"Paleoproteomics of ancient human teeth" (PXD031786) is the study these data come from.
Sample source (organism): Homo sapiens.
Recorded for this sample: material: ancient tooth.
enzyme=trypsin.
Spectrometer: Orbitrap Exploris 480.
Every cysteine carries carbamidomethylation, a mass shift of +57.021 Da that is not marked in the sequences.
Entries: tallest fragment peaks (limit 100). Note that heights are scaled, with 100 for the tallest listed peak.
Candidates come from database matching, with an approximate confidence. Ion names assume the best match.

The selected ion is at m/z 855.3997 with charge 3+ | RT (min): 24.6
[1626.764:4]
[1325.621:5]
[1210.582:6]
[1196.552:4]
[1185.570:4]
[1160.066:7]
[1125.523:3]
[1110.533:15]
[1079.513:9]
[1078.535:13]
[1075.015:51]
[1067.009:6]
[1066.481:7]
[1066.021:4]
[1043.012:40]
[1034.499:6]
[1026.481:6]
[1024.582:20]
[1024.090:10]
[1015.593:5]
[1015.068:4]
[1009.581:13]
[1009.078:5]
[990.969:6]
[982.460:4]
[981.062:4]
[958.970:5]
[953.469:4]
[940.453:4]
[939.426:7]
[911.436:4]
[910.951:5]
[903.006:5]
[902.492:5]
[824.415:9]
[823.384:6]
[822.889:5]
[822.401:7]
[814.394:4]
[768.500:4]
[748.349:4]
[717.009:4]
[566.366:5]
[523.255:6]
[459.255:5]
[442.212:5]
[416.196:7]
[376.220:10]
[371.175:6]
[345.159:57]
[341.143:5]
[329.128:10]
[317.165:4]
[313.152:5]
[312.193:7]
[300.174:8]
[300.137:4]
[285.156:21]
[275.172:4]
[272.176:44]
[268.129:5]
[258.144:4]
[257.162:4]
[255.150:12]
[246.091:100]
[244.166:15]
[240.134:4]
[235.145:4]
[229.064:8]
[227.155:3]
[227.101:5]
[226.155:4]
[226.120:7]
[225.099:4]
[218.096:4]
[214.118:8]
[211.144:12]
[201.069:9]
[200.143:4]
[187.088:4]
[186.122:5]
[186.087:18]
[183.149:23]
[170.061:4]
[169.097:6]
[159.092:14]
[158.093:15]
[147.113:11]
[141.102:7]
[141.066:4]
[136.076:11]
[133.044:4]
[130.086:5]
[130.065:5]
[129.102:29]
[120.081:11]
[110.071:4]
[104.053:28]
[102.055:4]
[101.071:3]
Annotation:
- 101.071: imm(Q)
- 102.055: imm(E)
- 104.053: imm(M)
- 129.102: y1-H2O
- 130.086: y1-NH3
- 133.044: imm(C(cam))
- 147.113: y1
- 159.092: imm(W)
- 218.096: a2
- 229.064: b2-NH3
- 240.134: int(APA)
- 246.091: b2
- 257.162: y2-H2O
- 258.144: y2-NH3
- 275.172: y2
- 285.156: int(NVA)
- 317.165: a3
- 329.128: int(PAC)
- 345.159: b3
- 371.175: int(CLP)
- 376.220: y3
- 416.196: b4
- 442.212: int(PACL)
- 459.255: y4-CH4SO
- 523.255: y4
- 824.415: y7
- 910.951: y15++
- 953.469: y8
- 958.970: y16-CH4SO++
- 982.460: y16-NH3++
- 990.969: y16++
- 1026.481: y17++
- 1043.012: y18-CH4SO++
- 1066.481: b10-NH3
- 1075.015: y18++
- 1110.533: y19++
- 1160.066: y20++
- 1210.582: y10
- 1325.621: y11
Top hit: MNVAPACLPERDWAESTLM(+15.99)TQK (99%)
PTMs: oxidation on M19; Elemental formula: C108H174N30O36S3; Theoretical neutral mass: 2563.1869 Da; Matched intensity: 54%; Backbone bonds with an ion: 14 of 21; From protein: Coagulation factor X (F10, P00742); Position in protein: 336-357; Taxon: Homo sapiens; Measured neutral mass: 2563.177 Da